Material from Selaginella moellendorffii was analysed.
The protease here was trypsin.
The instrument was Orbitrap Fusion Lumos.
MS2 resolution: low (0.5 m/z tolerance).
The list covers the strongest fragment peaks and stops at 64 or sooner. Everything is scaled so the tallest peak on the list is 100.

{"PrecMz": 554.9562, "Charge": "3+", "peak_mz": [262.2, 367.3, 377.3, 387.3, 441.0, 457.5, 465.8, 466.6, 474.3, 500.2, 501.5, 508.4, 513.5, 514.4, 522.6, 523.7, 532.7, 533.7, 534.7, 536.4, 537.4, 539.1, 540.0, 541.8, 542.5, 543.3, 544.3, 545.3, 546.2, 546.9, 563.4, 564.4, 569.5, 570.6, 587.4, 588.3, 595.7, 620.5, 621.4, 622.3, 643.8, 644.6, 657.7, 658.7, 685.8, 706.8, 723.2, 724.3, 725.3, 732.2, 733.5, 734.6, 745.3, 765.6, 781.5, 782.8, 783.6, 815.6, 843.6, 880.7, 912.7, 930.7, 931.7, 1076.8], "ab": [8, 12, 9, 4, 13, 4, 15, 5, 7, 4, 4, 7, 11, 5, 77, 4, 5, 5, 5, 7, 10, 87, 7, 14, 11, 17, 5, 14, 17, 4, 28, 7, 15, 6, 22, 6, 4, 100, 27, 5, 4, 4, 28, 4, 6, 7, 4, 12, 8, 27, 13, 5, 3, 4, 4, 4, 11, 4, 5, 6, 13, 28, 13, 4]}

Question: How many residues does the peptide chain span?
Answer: It has 15 residues.

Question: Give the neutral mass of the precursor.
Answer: Using (m/z − 1.00728) × 3, the mass is 1661.847 Da.

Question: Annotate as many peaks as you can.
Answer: {"y2": 262.2, "y3": 377.3, "y4": 563.4, "y5": 620.5, "y6": 733.5, "y6(2+)": 367.3, "y7": 880.7, "y7(2+)": 441.0, "y9": 1076.8, "y9(2+)": 539.1, "y13(2+)": 732.2, "b4": 387.3, "b5": 474.3, "b6": 587.4, "b8": 783.6, "b9": 930.7, "b9(2+)": 465.8, "b10(2+)": 522.6, "b6-H2O": 569.5, "b10-H2O(2+)": 513.5, "y4+i": 564.4, "b6-H2O+i": 570.6, "b6+i": 588.3, "y5+i": 621.4, "y6+i": 734.6, "b9+i": 931.7}

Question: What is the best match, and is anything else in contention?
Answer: SLDASIPVFLGWDSR [confident, 99%]